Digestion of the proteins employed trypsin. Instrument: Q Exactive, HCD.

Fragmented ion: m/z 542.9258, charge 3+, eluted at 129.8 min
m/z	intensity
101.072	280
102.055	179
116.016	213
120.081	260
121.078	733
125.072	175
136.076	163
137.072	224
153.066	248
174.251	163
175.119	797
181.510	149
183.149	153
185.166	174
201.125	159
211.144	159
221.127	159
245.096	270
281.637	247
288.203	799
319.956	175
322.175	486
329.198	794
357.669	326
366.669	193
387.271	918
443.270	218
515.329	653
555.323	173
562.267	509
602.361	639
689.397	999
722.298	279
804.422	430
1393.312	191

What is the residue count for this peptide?
14 residues.

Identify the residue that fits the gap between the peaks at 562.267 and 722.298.
Observed 160.031, residue mass 160.031, matched to cysteine (C) with carbamidomethylation.

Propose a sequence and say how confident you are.
LPM[+15.9949]FGC[+57.0215]TDSSQVLR
Assignment confidence: firm, 99%

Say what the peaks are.
y1: 175.119
y2: 288.203
y3: 387.271
y4: 515.329
y5: 602.361
y6: 689.397
y7: 804.422
b2: 211.144
b5: 562.267
b6: 722.298
a2: 183.149
internal PM[+15.9949]: 245.096
imm. Q: 101.072
imm. F: 120.081

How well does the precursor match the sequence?
The calculated m/z equals 542.9253; accordingly, the error equals +0.9 ppm.

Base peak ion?
The m/z 689.397 peak is y6, meaning the last 6 residues (SSQVLR), charge 1+.